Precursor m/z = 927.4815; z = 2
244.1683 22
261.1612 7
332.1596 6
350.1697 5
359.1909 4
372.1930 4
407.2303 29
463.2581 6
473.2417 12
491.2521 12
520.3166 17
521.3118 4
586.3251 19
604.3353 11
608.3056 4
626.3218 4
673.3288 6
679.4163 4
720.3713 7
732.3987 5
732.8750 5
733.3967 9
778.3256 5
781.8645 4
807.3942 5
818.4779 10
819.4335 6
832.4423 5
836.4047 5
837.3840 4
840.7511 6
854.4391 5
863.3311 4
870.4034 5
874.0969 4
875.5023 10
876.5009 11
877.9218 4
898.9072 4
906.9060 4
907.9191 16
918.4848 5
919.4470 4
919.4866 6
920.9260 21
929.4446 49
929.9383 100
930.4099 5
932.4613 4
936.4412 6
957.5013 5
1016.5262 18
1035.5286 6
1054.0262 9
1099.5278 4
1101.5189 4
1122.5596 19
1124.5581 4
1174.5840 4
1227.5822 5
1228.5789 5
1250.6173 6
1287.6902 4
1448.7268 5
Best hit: FIETLQSC(+57.02)GGQIIYPK (prob. 99%)
PTMs: carbamidomethylation on C8
Chemical formula: C84H132N20O25S
Calculated mass: 1852.9393 Da
Explained intensity: 36%
Cleavages seen: 11 of 15
Residues whose order the peaks leave open: F1-I2, G10-I12, P15-K16
What each peak is: {"244.1683": "y2", "261.1612": "b2", "372.1930": "b3-H2O", "407.2303": "y3", "463.2581": "a4", "473.2417": "b4-H2O", "491.2521": "b4", "520.3166": "y4", "586.3251": "b5-H2O", "604.3353": "b5", "732.3987": "b6", "732.8750": "y13++", "818.4779": "y7", "819.4335": "b7", "875.5023": "y8", "876.5009": "y8 isotope", "918.4848": "p-H2O++", "1035.5286": "y9", "1122.5596": "y10", "1250.6173": "y11"}

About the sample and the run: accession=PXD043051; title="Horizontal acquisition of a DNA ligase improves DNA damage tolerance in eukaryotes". Organism of origin: Adineta vaga. The sample: material: whole animal soluble protein extract. The digest was prepared with trypsin. Source instrument: timsTOF Pro.